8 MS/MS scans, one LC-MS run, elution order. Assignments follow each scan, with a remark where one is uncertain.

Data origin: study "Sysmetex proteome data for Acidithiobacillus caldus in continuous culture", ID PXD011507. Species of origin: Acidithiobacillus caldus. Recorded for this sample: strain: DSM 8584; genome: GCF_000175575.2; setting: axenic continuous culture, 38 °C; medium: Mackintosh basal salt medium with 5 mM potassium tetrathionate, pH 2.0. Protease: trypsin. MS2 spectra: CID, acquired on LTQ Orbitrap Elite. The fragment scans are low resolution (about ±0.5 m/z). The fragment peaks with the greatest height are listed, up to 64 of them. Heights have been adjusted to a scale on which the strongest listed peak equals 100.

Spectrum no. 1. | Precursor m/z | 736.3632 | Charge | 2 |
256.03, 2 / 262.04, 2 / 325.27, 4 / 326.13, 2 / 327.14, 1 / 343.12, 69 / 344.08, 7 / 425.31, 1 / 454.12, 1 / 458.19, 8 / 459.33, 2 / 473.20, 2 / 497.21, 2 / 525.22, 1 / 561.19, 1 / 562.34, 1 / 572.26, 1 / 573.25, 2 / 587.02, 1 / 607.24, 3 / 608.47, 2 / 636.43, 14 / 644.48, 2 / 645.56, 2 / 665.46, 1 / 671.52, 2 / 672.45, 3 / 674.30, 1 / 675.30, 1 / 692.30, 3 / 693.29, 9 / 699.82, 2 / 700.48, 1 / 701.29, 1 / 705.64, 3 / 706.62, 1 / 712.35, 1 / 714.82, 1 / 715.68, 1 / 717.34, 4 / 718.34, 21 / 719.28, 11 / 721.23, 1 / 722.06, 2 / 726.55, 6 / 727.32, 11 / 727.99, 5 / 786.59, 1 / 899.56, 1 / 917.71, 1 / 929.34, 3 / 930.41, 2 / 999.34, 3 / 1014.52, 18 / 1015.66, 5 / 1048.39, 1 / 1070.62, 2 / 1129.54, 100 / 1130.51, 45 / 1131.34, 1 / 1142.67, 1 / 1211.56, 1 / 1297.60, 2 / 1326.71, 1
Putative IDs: {"AELAASAERDDPAR": "very high"}
Precursor mass error: +3.8 ppm | Protein's organism: Acidithiobacillus caldus
Interpreted peaks:
256.03, 2 = ? / 262.04, 2 = ? / 325.27, 4 = y3-H2O / 326.13, 2 = ? / 327.14, 1 = ? / 343.12, 69 = y3 / 344.08, 7 = ? / 425.31, 1 = ? / 454.12, 1 = ? / 458.19, 8 = y4 / 459.33, 2 = y4 M+1 / 473.20, 2 = ? / 497.21, 2 = ? / 525.22, 1 = ? / 561.19, 1 = ? / 562.34, 1 = ? / 572.26, 1 = ? / 573.25, 2 = y5 / 587.02, 1 = ? / 607.24, 3 = ? / 608.47, 2 = ? / 636.43, 14 = y12^2 / 644.48, 2 = ? / 645.56, 2 = ? / 665.46, 1 = ? / 671.52, 2 = ? / 672.45, 3 = ? / 674.30, 1 = ? / 675.30, 1 = ? / 692.30, 3 = ? / 693.29, 9 = ? / 699.82, 2 = ? / 700.48, 1 = ? / 701.29, 1 = ? / 705.64, 3 = ? / 706.62, 1 = ? / 712.35, 1 = ? / 714.82, 1 = ? / 715.68, 1 = ? / 717.34, 4 = ? / 718.34, 21 = ? / 719.28, 11 = ? / 721.23, 1 = ? / 722.06, 2 = ? / 726.55, 6 = ? / 727.32, 11 = precursor-H2O^2 / 727.99, 5 = ? / 786.59, 1 = ? / 899.56, 1 = ? / 917.71, 1 = ? / 929.34, 3 = y8 / 930.41, 2 = y8 M+1 / 999.34, 3 = y9-NH3 / 1014.52, 18 = b10 / 1015.66, 5 = b10 M+1 / 1048.39, 1 = ? / 1070.62, 2 = y10-NH3 / 1129.54, 100 = b11 / 1130.51, 45 = b11 M+1 / 1131.34, 1 = ? / 1142.67, 1 = ? / 1211.56, 1 = ? / 1297.60, 2 = ? / 1326.71, 1 = ?

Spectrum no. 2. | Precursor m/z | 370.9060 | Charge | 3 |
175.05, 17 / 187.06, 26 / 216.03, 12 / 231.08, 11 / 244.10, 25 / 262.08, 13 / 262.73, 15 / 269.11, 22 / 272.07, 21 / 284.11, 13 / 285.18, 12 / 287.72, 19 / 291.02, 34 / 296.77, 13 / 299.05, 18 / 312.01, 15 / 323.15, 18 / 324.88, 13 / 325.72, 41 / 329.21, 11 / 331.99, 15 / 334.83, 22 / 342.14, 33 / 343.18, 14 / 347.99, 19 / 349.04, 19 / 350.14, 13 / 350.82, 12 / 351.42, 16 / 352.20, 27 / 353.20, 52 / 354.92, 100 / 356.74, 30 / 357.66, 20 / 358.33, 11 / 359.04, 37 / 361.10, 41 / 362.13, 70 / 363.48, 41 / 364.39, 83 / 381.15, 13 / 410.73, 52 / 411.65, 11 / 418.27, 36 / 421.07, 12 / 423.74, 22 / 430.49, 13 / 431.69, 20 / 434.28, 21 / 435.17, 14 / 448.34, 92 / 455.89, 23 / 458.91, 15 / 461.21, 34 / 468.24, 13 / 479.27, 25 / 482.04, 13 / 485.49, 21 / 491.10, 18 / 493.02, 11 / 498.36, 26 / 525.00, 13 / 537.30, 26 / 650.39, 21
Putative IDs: {"RPLVAIVAGSK": "very high"}
Precursor mass error: +3.7 ppm | Protein's organism: Acidithiobacillus caldus
Interpreted peaks:
175.05, 17 = ? / 187.06, 26 = ? / 216.03, 12 = ? / 231.08, 11 = y5^2 / 244.10, 25 = ? / 262.08, 13 = ? / 262.73, 15 = ? / 269.11, 22 = b5^2 / 272.07, 21 = ? / 284.11, 13 = ? / 285.18, 12 = ? / 287.72, 19 = y6^2 / 291.02, 34 = y3 / 296.77, 13 = ? / 299.05, 18 = ? / 312.01, 15 = ? / 323.15, 18 = y7^2 / 324.88, 13 = ? / 325.72, 41 = b6^2 / 329.21, 11 = ? / 331.99, 15 = ? / 334.83, 22 = ? / 342.14, 33 = ? / 343.18, 14 = ? / 347.99, 19 = ? / 349.04, 19 = ? / 350.14, 13 = ? / 350.82, 12 = ? / 351.42, 16 = ? / 352.20, 27 = ? / 353.20, 52 = ? / 354.92, 100 = ? / 356.74, 30 = ? / 357.66, 20 = ? / 358.33, 11 = ? / 359.04, 37 = ? / 361.10, 41 = ? / 362.13, 70 = y4 / 363.48, 41 = ? / 364.39, 83 = ? / 381.15, 13 = ? / 410.73, 52 = b8^2 / 411.65, 11 = ? / 418.27, 36 = ? / 421.07, 12 = ? / 423.74, 22 = ? / 430.49, 13 = ? / 431.69, 20 = ? / 434.28, 21 = ? / 435.17, 14 = ? / 448.34, 92 = ? / 455.89, 23 = ? / 458.91, 15 = ? / 461.21, 34 = y5 / 468.24, 13 = ? / 479.27, 25 = ? / 482.04, 13 = ? / 485.49, 21 = ? / 491.10, 18 = ? / 493.02, 11 = ? / 498.36, 26 = ? / 525.00, 13 = ? / 537.30, 26 = b5 / 650.39, 21 = b6

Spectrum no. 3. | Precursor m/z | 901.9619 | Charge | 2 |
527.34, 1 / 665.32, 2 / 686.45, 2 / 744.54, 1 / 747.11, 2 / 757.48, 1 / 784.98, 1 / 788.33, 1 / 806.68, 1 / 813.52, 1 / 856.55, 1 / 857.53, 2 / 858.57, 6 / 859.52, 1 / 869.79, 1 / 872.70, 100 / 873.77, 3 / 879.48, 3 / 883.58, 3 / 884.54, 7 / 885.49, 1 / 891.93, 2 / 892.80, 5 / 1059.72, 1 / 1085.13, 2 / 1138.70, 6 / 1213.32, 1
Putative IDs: {"ALEYGMPPTAGVGLGVDR": "low"}
Interpreted peaks:
527.34, 1 = ? / 665.32, 2 = ? / 686.45, 2 = ? / 744.54, 1 = ? / 747.11, 2 = ? / 757.48, 1 = ? / 784.98, 1 = ? / 788.33, 1 = ? / 806.68, 1 = ? / 813.52, 1 = ? / 856.55, 1 = ? / 857.53, 2 = ? / 858.57, 6 = ? / 859.52, 1 = ? / 869.79, 1 = ? / 872.70, 100 = ? / 873.77, 3 = ? / 879.48, 3 = ? / 883.58, 3 = ? / 884.54, 7 = ? / 885.49, 1 = ? / 891.93, 2 = ? / 892.80, 5 = ? / 1059.72, 1 = ? / 1085.13, 2 = ? / 1138.70, 6 = y12 / 1213.32, 1 = ?

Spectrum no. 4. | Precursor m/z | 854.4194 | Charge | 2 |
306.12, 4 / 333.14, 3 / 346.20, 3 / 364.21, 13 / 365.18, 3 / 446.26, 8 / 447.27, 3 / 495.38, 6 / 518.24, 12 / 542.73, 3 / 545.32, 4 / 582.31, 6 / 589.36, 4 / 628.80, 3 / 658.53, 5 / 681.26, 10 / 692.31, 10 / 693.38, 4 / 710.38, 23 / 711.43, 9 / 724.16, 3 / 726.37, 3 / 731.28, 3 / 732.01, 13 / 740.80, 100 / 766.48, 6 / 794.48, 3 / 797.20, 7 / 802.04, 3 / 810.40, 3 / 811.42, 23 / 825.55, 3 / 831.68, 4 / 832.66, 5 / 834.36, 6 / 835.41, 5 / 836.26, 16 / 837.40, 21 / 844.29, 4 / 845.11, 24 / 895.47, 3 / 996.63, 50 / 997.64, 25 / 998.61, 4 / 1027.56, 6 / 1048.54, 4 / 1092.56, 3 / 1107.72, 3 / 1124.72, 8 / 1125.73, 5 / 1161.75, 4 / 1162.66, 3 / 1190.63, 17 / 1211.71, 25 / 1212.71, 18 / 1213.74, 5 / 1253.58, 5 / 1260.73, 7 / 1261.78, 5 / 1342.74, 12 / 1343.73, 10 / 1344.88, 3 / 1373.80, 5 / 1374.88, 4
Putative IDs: {"LEVIGDADTLYPDMR": "high"}
Precursor mass error: +3.3 ppm | Protein's organism: Acidithiobacillus caldus
Interpreted peaks:
306.12, 4 = y2 / 333.14, 3 = ? / 346.20, 3 = ? / 364.21, 13 = ? / 365.18, 3 = ? / 446.26, 8 = ? / 447.27, 3 = ? / 495.38, 6 = ? / 518.24, 12 = y4 / 542.73, 3 = ? / 545.32, 4 = ? / 582.31, 6 = ? / 589.36, 4 = ? / 628.80, 3 = ? / 658.53, 5 = ? / 681.26, 10 = y5 / 692.31, 10 = ? / 693.38, 4 = ? / 710.38, 23 = ? / 711.43, 9 = ? / 724.16, 3 = ? / 726.37, 3 = ? / 731.28, 3 = ? / 732.01, 13 = ? / 740.80, 100 = ? / 766.48, 6 = ? / 794.48, 3 = y6 / 797.20, 7 = ? / 802.04, 3 = ? / 810.40, 3 = ? / 811.42, 23 = ? / 825.55, 3 = ? / 831.68, 4 = ? / 832.66, 5 = ? / 834.36, 6 = ? / 835.41, 5 = ? / 836.26, 16 = ? / 837.40, 21 = ? / 844.29, 4 = ? / 845.11, 24 = ? / 895.47, 3 = y7 / 996.63, 50 = ? / 997.64, 25 = ? / 998.61, 4 = ? / 1027.56, 6 = b10 / 1048.54, 4 = ? / 1092.56, 3 = ? / 1107.72, 3 = ? / 1124.72, 8 = ? / 1125.73, 5 = ? / 1161.75, 4 = ? / 1162.66, 3 = ? / 1190.63, 17 = b11 / 1211.71, 25 = ? / 1212.71, 18 = ? / 1213.74, 5 = ? / 1253.58, 5 = y11 / 1260.73, 7 = ? / 1261.78, 5 = ? / 1342.74, 12 = ? / 1343.73, 10 = ? / 1344.88, 3 = ? / 1373.80, 5 = ? / 1374.88, 4 = ?

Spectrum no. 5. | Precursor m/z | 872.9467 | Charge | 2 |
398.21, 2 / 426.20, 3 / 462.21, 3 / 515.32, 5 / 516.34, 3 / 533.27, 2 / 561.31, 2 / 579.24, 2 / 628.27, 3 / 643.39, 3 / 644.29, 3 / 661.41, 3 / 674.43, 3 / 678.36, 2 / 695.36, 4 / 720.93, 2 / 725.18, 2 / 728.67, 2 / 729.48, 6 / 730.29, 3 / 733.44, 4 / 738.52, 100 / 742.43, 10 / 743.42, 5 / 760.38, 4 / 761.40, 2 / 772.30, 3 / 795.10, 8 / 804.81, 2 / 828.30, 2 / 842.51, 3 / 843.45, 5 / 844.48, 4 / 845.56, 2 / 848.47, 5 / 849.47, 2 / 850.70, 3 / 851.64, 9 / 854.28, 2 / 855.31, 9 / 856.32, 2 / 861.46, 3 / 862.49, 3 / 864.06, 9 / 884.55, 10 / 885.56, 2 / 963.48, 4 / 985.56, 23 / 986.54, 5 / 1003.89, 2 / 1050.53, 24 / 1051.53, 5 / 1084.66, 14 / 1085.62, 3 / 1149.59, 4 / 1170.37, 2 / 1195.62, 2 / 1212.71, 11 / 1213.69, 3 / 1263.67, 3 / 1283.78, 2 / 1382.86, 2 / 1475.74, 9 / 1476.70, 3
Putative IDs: {"VGIPDNVSDSMDLLAAK": "very high"}
Precursor mass error: +4.3 ppm
Interpreted peaks:
398.21, 2 = ? / 426.20, 3 = ? / 462.21, 3 = ? / 515.32, 5 = y5 / 516.34, 3 = ? / 533.27, 2 = ? / 561.31, 2 = ? / 579.24, 2 = b6-NH3 / 628.27, 3 = ? / 643.39, 3 = ? / 644.29, 3 = ? / 661.41, 3 = ? / 674.43, 3 = ? / 678.36, 2 = b7-NH3 / 695.36, 4 = b7 / 720.93, 2 = ? / 725.18, 2 = ? / 728.67, 2 = ? / 729.48, 6 = ? / 730.29, 3 = ? / 733.44, 4 = ? / 738.52, 100 = y14^2 / 742.43, 10 = ? / 743.42, 5 = ? / 760.38, 4 = ? / 761.40, 2 = y7 / 772.30, 3 = ? / 795.10, 8 = y15^2 / 804.81, 2 = ? / 828.30, 2 = ? / 842.51, 3 = ? / 843.45, 5 = ? / 844.48, 4 = ? / 845.56, 2 = ? / 848.47, 5 = y8 / 849.47, 2 = y8 M+1 / 850.70, 3 = ? / 851.64, 9 = ? / 854.28, 2 = ? / 855.31, 9 = ? / 856.32, 2 = ? / 861.46, 3 = ? / 862.49, 3 = ? / 864.06, 9 = precursor-H2O^2 / 884.55, 10 = ? / 885.56, 2 = ? / 963.48, 4 = y9 / 985.56, 23 = ? / 986.54, 5 = ? / 1003.89, 2 = ? / 1050.53, 24 = y10 / 1051.53, 5 = y10 M+1 / 1084.66, 14 = ? / 1085.62, 3 = ? / 1149.59, 4 = y11 / 1170.37, 2 = ? / 1195.62, 2 = ? / 1212.71, 11 = ? / 1213.69, 3 = ? / 1263.67, 3 = y12 / 1283.78, 2 = ? / 1382.86, 2 = ? / 1475.74, 9 = y14 / 1476.70, 3 = y14 M+1

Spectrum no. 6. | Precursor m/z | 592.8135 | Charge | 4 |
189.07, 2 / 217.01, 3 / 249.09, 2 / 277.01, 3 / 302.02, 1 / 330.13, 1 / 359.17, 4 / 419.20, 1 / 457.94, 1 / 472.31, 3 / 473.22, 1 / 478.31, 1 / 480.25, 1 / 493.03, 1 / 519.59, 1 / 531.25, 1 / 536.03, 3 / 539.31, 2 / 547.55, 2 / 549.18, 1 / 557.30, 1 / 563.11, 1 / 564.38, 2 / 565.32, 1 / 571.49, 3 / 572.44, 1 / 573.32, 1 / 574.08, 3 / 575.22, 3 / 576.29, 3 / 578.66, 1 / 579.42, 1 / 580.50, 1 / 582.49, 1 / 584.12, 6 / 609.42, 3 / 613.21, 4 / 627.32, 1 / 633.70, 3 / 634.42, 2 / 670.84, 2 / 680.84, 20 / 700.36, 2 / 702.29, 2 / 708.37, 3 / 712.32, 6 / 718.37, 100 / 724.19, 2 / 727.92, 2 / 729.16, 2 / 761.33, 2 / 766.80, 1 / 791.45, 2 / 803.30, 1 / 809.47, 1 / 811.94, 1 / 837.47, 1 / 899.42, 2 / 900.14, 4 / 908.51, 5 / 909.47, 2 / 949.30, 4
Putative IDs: {"SEISDLLRPEHYDLEVLSPR": "very high"}
Precursor mass error: +7.5 ppm | Protein's organism: Acidithiobacillus caldus
Interpreted peaks:
189.07, 2 = ? / 217.01, 3 = b2 / 249.09, 2 = ? / 277.01, 3 = ? / 302.02, 1 = ? / 330.13, 1 = ? / 359.17, 4 = y3 / 419.20, 1 = ? / 457.94, 1 = ? / 472.31, 3 = y4 / 473.22, 1 = y4 M+1 / 478.31, 1 = ? / 480.25, 1 = ? / 493.03, 1 = ? / 519.59, 1 = ? / 531.25, 1 = ? / 536.03, 3 = ? / 539.31, 2 = ? / 547.55, 2 = ? / 549.18, 1 = ? / 557.30, 1 = ? / 563.11, 1 = ? / 564.38, 2 = ? / 565.32, 1 = ? / 571.49, 3 = y5 / 572.44, 1 = y5 M+1 / 573.32, 1 = ? / 574.08, 3 = ? / 575.22, 3 = ? / 576.29, 3 = ? / 578.66, 1 = ? / 579.42, 1 = ? / 580.50, 1 = ? / 582.49, 1 = ? / 584.12, 6 = ? / 609.42, 3 = ? / 613.21, 4 = y15^3 / 627.32, 1 = ? / 633.70, 3 = ? / 634.42, 2 = ? / 670.84, 2 = ? / 680.84, 20 = y17^3 / 700.36, 2 = ? / 702.29, 2 = ? / 708.37, 3 = ? / 712.32, 6 = ? / 718.37, 100 = y18^3 / 724.19, 2 = ? / 727.92, 2 = ? / 729.16, 2 = ? / 761.33, 2 = ? / 766.80, 1 = ? / 791.45, 2 = ? / 803.30, 1 = ? / 809.47, 1 = ? / 811.94, 1 = ? / 837.47, 1 = ? / 899.42, 2 = b15^2 / 900.14, 4 = ? / 908.51, 5 = ? / 909.47, 2 = ? / 949.30, 4 = b16^2

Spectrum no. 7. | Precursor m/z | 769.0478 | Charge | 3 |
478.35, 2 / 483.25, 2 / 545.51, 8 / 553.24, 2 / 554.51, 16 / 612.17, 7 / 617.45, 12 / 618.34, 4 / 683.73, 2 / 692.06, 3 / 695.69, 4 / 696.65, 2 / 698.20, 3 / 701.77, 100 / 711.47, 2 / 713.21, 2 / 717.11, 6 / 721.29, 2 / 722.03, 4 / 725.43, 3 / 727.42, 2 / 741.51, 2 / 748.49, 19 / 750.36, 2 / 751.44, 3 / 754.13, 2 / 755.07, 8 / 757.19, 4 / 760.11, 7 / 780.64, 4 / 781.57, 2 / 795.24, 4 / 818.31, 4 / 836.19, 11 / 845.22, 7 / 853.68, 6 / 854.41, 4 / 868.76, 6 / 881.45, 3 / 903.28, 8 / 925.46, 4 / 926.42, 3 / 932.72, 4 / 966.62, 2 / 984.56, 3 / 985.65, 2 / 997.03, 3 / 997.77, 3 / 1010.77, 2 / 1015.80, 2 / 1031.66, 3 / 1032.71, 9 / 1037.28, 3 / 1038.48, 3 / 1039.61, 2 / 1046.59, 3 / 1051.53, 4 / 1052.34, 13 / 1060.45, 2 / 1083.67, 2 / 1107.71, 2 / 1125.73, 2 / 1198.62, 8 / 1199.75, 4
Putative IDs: {"DVAAEVLHFTDPETYPLMTR": "high"}
Precursor mass error: +5.2 ppm | Protein's organism: Acidithiobacillus caldus
Interpreted peaks:
478.35, 2 = ? / 483.25, 2 = ? / 545.51, 8 = ? / 553.24, 2 = ? / 554.51, 16 = y9^2 / 612.17, 7 = ? / 617.45, 12 = y5 / 618.34, 4 = y5 M+1 / 683.73, 2 = ? / 692.06, 3 = ? / 695.69, 4 = ? / 696.65, 2 = ? / 698.20, 3 = ? / 701.77, 100 = ? / 711.47, 2 = ? / 713.21, 2 = ? / 717.11, 6 = ? / 721.29, 2 = ? / 722.03, 4 = ? / 725.43, 3 = ? / 727.42, 2 = ? / 741.51, 2 = ? / 748.49, 19 = ? / 750.36, 2 = ? / 751.44, 3 = ? / 754.13, 2 = ? / 755.07, 8 = ? / 757.19, 4 = ? / 760.11, 7 = ? / 780.64, 4 = ? / 781.57, 2 = ? / 795.24, 4 = ? / 818.31, 4 = ? / 836.19, 11 = b15-H2O^2 / 845.22, 7 = ? / 853.68, 6 = ? / 854.41, 4 = ? / 868.76, 6 = ? / 881.45, 3 = y7 / 903.28, 8 = ? / 925.46, 4 = ? / 926.42, 3 = ? / 932.72, 4 = ? / 966.62, 2 = ? / 984.56, 3 = ? / 985.65, 2 = ? / 997.03, 3 = ? / 997.77, 3 = ? / 1010.77, 2 = ? / 1015.80, 2 = ? / 1031.66, 3 = ? / 1032.71, 9 = ? / 1037.28, 3 = ? / 1038.48, 3 = ? / 1039.61, 2 = ? / 1046.59, 3 = ? / 1051.53, 4 = ? / 1052.34, 13 = ? / 1060.45, 2 = ? / 1083.67, 2 = b10 / 1107.71, 2 = y9 / 1125.73, 2 = ? / 1198.62, 8 = b11 / 1199.75, 4 = b11 M+1

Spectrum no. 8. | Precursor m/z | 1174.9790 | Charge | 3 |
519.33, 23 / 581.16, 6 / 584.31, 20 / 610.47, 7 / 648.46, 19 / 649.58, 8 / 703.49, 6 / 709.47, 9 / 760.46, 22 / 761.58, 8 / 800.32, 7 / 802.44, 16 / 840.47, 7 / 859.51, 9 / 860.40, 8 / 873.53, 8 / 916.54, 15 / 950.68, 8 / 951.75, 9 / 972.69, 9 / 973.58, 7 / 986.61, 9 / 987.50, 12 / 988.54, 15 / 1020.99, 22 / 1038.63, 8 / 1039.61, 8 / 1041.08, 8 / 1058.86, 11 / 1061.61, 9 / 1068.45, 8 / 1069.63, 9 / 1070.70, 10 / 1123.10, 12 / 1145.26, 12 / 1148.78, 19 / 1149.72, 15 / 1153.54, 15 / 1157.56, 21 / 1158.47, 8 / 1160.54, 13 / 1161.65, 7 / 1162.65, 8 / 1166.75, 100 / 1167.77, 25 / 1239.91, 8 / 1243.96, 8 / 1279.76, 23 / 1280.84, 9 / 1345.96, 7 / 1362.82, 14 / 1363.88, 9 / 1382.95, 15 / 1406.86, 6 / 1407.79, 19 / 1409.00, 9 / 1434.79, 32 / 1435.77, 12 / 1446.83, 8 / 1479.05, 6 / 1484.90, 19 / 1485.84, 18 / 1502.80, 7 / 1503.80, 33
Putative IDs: {"AGIKPGDVIVSFDGQPVYNSAQLPPLVGALPAGFK": "high"}
Precursor mass error: +6.5 ppm
Interpreted peaks:
519.33, 23 = y5 / 581.16, 6 = ? / 584.31, 20 = ? / 610.47, 7 = ? / 648.46, 19 = ? / 649.58, 8 = ? / 703.49, 6 = y7 / 709.47, 9 = ? / 760.46, 22 = y8 / 761.58, 8 = y8 M+1 / 800.32, 7 = ? / 802.44, 16 = ? / 840.47, 7 = y17^2 / 859.51, 9 = y9 / 860.40, 8 = ? / 873.53, 8 = ? / 916.54, 15 = ? / 950.68, 8 = b10 / 951.75, 9 = ? / 972.69, 9 = y10 / 973.58, 7 = y10 M+1 / 986.61, 9 = ? / 987.50, 12 = ? / 988.54, 15 = ? / 1020.99, 22 = ? / 1038.63, 8 = ? / 1039.61, 8 = ? / 1041.08, 8 = ? / 1058.86, 11 = b21^2 / 1061.61, 9 = ? / 1068.45, 8 = ? / 1069.63, 9 = y11 / 1070.70, 10 = ? / 1123.10, 12 = ? / 1145.26, 12 = ? / 1148.78, 19 = y12-H2O / 1149.72, 15 = ? / 1153.54, 15 = ? / 1157.56, 21 = ? / 1158.47, 8 = ? / 1160.54, 13 = ? / 1161.65, 7 = ? / 1162.65, 8 = ? / 1166.75, 100 = y12 / 1167.77, 25 = y12 M+1 / 1239.91, 8 = ? / 1243.96, 8 = y24^2 / 1279.76, 23 = y13 / 1280.84, 9 = y13 M+1 / 1345.96, 7 = ? / 1362.82, 14 = ? / 1363.88, 9 = ? / 1382.95, 15 = ? / 1406.86, 6 = ? / 1407.79, 19 = y14 / 1409.00, 9 = ? / 1434.79, 32 = ? / 1435.77, 12 = ? / 1446.83, 8 = ? / 1479.05, 6 = y15 / 1484.90, 19 = b15 / 1485.84, 18 = b15 M+1 / 1502.80, 7 = b30^2 / 1503.80, 33 = ?